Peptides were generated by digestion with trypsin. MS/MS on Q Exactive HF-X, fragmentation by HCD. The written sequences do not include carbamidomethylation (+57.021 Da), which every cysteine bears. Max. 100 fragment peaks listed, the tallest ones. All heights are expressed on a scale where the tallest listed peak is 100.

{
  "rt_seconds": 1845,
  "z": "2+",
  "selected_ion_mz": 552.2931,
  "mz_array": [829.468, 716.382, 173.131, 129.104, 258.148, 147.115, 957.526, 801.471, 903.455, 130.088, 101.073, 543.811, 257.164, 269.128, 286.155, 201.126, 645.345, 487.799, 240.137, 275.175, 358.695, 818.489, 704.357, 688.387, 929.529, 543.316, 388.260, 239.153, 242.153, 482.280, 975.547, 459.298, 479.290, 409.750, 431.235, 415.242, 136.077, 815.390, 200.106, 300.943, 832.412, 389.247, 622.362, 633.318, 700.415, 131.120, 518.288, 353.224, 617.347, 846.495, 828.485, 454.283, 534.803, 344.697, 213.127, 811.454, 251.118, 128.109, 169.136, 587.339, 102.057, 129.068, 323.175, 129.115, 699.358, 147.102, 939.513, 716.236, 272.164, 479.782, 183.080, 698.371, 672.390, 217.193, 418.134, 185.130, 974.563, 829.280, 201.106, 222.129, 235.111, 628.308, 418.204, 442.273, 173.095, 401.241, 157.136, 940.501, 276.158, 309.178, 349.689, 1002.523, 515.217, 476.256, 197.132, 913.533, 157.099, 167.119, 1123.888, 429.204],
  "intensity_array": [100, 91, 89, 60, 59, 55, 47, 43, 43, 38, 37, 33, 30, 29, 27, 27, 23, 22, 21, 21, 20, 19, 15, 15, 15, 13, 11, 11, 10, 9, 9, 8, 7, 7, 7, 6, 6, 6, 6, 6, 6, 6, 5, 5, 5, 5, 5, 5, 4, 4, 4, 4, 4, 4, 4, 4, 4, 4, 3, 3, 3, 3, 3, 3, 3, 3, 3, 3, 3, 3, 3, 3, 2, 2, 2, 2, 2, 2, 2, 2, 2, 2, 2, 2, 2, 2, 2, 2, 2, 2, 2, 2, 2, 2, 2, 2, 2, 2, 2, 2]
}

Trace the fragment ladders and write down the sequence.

Precursor at m/z 552.2931 and 2+, hence neutral mass 1102.572 Da.

Here is the y series, read from the C-terminus and starting from water plus a proton (19.018):
y1 147.115: +128.097 = K
y2 276.158: +129.043 = E
y3 389.247: +113.089 = L/I
y4 518.288: +129.041 = E
y5 633.318: +115.030 = D
y6 704.357: +71.039 = A
y7 832.412: +128.055 = Q
y8 903.455: +71.043 = A
y9 1002.523: +99.068 = V
MH+ minus the last y ion: 101.06 = T

b ladder, read from the N-terminal end, beginning with a proton (1.007):
b2 201.126: +200.119 = perhaps L/I + S, or T + V (order unknown)
b3 272.164: +71.038 = A

With a calculated mass of 1102.551 Da, TVAQADELEK is the matched peptide. The mass differences alone cannot distinguish L from I.

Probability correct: 0.99
Peak identities:
| m/z | ion |
|---|---|
| 101.073 | imm. Q |
| 102.057 | imm. E |
| 129.104 | y1-H2O |
| 130.088 | y1-NH3 |
| 147.115 | y1 |
| 173.131 | a2 |
| 201.126 | b2 |
| 258.148 | y2-H2O |
| 272.164 | b3 |
| 276.158 | y2 |
| 389.247 | y3 |
| 429.204 | internal ADEL |
| 518.288 | y4 |
| 633.318 | y5 |
| 704.357 | y6 |
| 815.390 | y7-NH3 |
| 832.412 | y7 |
| 903.455 | y8 |
| 1002.523 | y9 |
Further peaks fit a co-eluting peptide: ERPVYALQK (2+), giving y2 275.175, b2 286.155, y3 388.260, y4 459.298, b4 482.280, y5 622.362, b5 645.345, b6 716.382, y7 818.489, b7 829.468, b8 957.526